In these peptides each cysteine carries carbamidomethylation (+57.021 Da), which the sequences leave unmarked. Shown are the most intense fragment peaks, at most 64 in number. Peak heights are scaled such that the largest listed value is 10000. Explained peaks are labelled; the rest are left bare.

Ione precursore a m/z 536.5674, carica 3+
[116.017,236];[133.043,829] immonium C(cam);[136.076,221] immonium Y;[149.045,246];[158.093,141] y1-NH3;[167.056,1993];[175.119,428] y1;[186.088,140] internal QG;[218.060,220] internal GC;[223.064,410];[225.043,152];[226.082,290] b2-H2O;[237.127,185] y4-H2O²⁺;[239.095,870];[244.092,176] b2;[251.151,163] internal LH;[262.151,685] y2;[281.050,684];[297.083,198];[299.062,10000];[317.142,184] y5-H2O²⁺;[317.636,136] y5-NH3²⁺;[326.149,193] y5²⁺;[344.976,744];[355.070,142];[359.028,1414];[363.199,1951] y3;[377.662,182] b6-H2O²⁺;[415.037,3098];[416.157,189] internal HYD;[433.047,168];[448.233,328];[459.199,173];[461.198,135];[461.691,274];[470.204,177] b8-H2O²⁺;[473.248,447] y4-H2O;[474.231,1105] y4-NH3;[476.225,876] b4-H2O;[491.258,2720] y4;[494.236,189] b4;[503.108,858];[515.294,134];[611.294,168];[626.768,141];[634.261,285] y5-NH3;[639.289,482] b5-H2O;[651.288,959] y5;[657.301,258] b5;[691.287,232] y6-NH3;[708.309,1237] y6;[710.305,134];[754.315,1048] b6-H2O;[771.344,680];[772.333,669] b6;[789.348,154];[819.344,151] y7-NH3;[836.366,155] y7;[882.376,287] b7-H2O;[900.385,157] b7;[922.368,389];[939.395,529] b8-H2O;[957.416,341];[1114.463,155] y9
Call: ENLHYDQGCQTSR - 0.99
Mods: only the fixed ones; Elemental formula: C64H98N22O25S; Matched intensity: 43%; Bonds covered: 10 of 12; Organism: Homo sapiens; Residues the ladder does not order: E1-N2, L3-H4

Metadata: This one is from Homo sapiens. Recorded for this sample: run type: fraction series; strain: Hep3B; material: cells; health: hepatocellular carcinoma; method: Q Exactive, data-dependent LC-MS/MS; fraction: fraction 16. The fragmentation method was HCD.